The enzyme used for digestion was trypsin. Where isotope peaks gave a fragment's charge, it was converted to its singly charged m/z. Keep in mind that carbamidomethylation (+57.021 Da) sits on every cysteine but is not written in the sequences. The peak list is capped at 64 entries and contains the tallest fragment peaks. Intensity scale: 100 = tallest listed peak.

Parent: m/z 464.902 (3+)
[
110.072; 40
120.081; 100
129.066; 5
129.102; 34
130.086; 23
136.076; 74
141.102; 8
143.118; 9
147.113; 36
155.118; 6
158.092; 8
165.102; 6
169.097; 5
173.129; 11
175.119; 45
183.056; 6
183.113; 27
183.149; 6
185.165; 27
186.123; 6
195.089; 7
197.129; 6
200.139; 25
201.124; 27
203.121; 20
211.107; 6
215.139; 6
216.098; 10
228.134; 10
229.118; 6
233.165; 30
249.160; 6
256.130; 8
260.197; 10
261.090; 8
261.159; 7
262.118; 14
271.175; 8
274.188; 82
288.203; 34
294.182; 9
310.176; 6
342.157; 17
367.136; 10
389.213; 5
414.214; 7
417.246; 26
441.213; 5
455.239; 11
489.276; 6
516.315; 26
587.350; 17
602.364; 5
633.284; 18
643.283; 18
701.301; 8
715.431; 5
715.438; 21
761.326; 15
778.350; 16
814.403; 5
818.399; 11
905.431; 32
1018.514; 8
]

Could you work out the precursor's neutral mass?
It comes to 1391.684 Da, via (m/z − 1.00728) × 3.

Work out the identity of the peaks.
[(175.119, "y1 +R"), (288.203, "y2 +L"), (417.246, "y3 +E"), (516.315, "y4 +V"), (587.350, "y5 +A"), (294.182, "y5^2"), (414.214, "b3 +YLH"), (643.283, "b5 +ND"), (158.092, "y1-NH3"), (271.175, "y2-NH3"), (249.160, "a2"), (367.136, "internal-HND"), (110.072, "H immonium"), (136.076, "Y immonium")]

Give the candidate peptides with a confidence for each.
YLHNDYAVELR 99%